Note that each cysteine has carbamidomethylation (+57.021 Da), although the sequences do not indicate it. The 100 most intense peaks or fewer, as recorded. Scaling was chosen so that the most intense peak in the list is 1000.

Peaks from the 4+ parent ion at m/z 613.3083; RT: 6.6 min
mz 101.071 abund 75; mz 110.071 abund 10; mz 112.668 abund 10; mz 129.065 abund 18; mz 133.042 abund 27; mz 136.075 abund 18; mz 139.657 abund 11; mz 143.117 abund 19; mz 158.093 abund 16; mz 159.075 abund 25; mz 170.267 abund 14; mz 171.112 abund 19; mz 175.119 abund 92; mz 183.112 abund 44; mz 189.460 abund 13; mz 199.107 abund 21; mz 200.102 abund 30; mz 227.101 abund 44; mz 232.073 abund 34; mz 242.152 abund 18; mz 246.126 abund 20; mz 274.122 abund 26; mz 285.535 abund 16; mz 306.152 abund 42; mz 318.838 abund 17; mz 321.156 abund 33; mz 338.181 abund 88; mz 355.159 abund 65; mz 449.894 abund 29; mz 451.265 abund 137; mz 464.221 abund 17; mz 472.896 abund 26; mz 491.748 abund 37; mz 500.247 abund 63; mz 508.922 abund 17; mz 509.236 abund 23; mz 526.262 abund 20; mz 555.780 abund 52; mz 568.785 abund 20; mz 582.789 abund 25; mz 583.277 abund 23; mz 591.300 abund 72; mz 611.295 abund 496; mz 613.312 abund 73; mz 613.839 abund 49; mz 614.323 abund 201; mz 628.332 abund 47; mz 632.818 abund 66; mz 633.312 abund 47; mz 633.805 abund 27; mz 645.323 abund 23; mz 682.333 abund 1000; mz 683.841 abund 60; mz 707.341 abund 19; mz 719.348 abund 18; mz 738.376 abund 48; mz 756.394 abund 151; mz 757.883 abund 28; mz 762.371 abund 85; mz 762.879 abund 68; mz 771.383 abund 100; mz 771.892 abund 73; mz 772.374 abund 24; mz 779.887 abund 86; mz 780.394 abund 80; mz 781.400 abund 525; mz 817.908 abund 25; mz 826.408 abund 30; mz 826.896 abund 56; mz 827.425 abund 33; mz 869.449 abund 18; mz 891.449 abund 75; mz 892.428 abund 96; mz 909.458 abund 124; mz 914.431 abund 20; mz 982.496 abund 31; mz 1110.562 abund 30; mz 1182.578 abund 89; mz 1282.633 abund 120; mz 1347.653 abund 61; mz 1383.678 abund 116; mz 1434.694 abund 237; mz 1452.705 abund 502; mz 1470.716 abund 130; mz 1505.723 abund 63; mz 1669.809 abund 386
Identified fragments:
- immonium Q, 101.071
- immonium C(cam), 133.042
- immonium Y, 136.075
- int(VA-CO), 143.117
- y1-NH3, 158.093
- int(SA), 159.075
- int(VA), 171.112
- y1, 175.119
- int(PE-CO), 199.107
- int(QA), 200.102
- int(PE), 227.101
- int(AC), 232.073
- int(CL-CO), 246.126
- int(CL), 274.122
- y4++, 306.152
- y2-NH3, 321.156
- y2, 338.181
- int(QPE), 355.159
- y3, 451.265
- b8++, 491.748
- b4, 500.247
- b9++, 555.780
- b10-NH3++, 582.789
- b10++, 591.300
- y4, 611.295
- b5, 628.332
- b11-H2O++, 632.818
- y5, 682.333
- b6, 756.394
- b14-H2O++, 762.371
- b14-H2O++ iso1, 762.879
- b14++, 771.383
- y6, 781.400
- b15-H2O++, 826.408
- b15-NH3++, 826.896
- y7-NH3, 892.428
- y7, 909.458
- b8, 982.496
- b9, 1110.562
- b11, 1282.633
- b12, 1383.678
- b13-H2O, 1452.705
- b13, 1470.716
- b15, 1669.809
Possible identities: {"VREDKQPEQATTSAQVACLYR": "99%"}
PTMs: only the fixed ones
Calculated mass: 2449.2020 Da
Explained intensity: 74%
Bonds covered: 16 of 20
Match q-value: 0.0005

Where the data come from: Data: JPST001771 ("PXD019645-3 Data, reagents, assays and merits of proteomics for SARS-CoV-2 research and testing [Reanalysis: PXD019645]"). Sample conditions: material: cells. Cleavage enzyme: trypsin. Data were collected on Orbitrap Fusion Lumos.